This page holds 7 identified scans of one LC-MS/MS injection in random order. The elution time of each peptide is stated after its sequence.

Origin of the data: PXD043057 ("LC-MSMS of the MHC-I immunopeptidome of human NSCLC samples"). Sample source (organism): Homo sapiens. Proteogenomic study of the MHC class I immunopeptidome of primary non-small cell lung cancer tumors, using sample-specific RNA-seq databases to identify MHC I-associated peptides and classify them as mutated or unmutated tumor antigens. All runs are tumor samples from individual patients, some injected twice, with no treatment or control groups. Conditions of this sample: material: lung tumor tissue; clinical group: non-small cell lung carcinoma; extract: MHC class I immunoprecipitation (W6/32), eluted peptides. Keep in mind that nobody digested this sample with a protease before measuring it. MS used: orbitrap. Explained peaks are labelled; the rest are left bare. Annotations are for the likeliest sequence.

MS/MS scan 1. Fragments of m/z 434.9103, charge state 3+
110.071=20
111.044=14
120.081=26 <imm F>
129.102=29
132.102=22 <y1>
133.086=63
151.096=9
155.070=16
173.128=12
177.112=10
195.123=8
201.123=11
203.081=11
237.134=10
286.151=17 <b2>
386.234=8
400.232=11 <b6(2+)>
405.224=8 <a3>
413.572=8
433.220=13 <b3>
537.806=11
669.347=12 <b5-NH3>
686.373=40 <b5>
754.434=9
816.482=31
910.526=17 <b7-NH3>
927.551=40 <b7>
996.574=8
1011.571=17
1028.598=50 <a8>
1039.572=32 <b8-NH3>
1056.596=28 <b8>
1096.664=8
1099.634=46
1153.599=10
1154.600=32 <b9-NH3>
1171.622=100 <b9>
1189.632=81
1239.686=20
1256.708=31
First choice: REFPRLKEDL 99%
Recorded at 41.0 min

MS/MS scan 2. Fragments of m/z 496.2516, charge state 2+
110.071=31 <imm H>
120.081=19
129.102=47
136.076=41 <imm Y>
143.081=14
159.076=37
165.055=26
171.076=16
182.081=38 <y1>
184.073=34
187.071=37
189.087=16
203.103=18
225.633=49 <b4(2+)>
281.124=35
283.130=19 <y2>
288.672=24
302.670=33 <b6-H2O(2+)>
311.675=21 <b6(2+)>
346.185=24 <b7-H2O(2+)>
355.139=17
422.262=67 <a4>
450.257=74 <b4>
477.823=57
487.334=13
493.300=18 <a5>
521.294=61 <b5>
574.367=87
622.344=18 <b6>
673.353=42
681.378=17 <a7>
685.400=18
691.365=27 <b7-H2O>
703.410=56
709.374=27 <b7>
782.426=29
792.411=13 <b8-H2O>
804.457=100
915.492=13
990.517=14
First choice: GRVHATSTY 99%
Recorded at 16.0 min

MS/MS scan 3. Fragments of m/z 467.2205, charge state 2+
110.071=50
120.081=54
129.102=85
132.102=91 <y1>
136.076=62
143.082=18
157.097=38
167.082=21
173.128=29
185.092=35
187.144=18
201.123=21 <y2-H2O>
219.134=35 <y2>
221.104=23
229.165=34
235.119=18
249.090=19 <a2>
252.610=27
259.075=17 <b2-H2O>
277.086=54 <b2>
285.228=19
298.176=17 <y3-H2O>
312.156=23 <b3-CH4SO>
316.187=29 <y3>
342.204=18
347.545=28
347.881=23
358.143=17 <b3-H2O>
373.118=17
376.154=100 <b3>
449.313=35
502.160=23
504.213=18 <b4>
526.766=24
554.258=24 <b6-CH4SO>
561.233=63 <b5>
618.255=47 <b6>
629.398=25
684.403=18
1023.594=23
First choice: M[Oxidation]EVQGGPSL 99%
Recorded at 33.5 min

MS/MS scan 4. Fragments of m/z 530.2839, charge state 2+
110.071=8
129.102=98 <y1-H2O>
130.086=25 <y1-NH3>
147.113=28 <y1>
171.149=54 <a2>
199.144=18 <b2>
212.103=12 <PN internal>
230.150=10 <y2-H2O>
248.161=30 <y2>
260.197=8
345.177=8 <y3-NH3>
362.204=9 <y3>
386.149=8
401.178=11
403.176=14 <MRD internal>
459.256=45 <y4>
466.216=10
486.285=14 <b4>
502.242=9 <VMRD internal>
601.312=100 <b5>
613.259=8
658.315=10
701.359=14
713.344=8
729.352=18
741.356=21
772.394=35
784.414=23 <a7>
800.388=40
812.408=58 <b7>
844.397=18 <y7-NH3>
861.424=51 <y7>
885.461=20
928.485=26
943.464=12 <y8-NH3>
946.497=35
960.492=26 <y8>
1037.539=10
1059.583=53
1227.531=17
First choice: VVMRDPNTK 99%
Recorded at 16.5 min

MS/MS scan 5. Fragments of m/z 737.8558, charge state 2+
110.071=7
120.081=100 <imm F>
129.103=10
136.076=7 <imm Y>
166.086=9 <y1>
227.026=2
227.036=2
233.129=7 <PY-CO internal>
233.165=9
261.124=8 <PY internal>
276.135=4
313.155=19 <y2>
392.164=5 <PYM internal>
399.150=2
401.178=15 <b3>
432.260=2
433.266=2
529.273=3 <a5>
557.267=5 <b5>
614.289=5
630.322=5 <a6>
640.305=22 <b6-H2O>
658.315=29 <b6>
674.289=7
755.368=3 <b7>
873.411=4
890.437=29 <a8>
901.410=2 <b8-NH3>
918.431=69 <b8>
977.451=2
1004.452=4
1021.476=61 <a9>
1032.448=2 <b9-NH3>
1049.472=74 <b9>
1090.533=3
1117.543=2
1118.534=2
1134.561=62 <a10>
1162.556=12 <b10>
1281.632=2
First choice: REDGVTPYMIFF 99%
Recorded at 88.0 min

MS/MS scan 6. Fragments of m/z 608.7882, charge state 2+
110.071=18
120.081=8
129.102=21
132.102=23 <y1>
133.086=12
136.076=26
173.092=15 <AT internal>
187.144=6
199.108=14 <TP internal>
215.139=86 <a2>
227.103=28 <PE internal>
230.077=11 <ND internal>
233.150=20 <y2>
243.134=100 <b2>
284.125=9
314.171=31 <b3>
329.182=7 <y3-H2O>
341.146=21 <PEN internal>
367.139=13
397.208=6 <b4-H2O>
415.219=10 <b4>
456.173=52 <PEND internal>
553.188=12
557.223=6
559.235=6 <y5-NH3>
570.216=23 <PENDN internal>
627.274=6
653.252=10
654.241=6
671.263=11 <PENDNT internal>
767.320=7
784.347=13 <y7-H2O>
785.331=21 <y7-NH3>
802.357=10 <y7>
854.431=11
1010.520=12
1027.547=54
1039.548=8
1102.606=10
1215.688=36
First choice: IEATPENDNTL 99%
Recorded at 33.0 min

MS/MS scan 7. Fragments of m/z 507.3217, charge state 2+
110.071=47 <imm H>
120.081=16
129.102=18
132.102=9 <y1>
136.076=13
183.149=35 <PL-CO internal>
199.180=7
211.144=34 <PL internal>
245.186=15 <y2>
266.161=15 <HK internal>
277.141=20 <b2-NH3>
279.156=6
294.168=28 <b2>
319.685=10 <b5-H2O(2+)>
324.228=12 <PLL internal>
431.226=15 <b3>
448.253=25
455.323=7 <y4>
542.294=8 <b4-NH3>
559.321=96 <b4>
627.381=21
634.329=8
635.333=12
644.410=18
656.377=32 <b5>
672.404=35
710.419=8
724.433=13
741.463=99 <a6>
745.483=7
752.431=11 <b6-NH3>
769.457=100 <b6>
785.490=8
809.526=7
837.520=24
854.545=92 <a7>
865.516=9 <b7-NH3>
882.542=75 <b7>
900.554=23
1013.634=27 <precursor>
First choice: HRHKPLLI 99%
Recorded at 32.3 min